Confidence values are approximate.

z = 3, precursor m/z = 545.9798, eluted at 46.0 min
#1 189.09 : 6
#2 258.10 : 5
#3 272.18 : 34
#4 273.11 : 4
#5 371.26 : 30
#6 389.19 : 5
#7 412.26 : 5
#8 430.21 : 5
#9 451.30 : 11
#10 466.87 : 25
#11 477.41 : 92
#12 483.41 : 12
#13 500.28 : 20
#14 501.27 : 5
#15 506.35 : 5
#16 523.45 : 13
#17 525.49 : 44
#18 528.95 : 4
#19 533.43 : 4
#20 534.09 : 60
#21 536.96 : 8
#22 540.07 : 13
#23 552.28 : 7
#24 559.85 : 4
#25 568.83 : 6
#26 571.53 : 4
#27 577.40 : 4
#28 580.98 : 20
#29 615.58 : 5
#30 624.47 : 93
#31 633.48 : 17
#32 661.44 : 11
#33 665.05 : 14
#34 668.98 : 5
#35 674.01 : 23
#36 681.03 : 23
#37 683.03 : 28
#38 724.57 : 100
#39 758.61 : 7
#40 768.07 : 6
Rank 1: TSSISDLK[TMTpro]EVPR (confidence 0.99)
Modifications: a TMTpro tag on K8; Theoretical neutral mass: 1634.9164 Da; Error: +0.7 ppm; Share of listed intensity explained: 62%; Bond coverage: 10 of 11; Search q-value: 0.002; Protein: ALK tyrosine kinase receptor (ALK, Q9UM73); Species: Homo sapiens; Order not fixed by the main ion series: P11-R12
Ion assignments: 189.09 (b2) | 258.10 (b3-H2O) | 272.18 (y2) | 371.26 (y3) | 389.19 (b4) | 466.87 (y5(2+)) | 483.41 (y10(3+) or y4-NH3) | 500.28 (y4) | 501.27 (y4 13C) | 523.45 (y6(2+)) | 540.07 (parent-H2O(3+)) | 559.85 (b8-H2O(2+)) | 568.83 (b8(2+)) | 580.98 (y7(2+)) | 624.47 (y8(2+)) | 633.48 (b9(2+)) | 674.01 (b10-H2O(2+)) | 681.03 (y9(2+)) | 683.03 (b10(2+)) | 724.57 (y10(2+)) | 768.07 (y11(2+))

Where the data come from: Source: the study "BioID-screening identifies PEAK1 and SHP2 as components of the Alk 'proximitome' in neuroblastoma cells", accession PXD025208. Origin (species): Homo sapiens. The sample: strain: neuroblastoma cell line expressing inducible ALK-BirA*; material: cells; extract: streptavidin pull-down of biotinylated proteins. The digest was prepared with trypsin. Run on Orbitrap Fusion Lumos, fragmented with CID. MS2 resolution: low (0.5 m/z tolerance).